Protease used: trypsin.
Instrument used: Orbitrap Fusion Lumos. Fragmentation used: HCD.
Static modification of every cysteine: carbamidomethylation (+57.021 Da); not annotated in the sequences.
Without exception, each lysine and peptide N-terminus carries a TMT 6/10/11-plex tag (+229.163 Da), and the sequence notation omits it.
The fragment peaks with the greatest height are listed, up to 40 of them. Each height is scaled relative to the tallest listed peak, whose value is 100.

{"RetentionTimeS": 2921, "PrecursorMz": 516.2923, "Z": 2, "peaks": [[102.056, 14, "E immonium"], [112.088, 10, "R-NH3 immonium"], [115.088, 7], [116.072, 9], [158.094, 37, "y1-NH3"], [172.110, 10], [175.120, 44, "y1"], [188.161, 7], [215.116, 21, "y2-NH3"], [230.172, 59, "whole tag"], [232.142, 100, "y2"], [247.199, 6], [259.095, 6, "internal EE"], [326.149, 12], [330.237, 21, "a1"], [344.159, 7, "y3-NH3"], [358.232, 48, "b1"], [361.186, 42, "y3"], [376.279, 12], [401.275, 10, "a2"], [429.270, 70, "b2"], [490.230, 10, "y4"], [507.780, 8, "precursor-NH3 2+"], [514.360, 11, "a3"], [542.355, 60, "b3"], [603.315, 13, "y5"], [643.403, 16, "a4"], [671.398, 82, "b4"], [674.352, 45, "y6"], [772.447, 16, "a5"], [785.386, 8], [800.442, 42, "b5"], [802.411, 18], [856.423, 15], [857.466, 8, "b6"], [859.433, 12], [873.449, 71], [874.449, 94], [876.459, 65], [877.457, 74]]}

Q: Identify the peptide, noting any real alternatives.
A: QALEEGR, probability 99%

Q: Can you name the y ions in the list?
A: y1, y2, y3, y4, y5 and y6.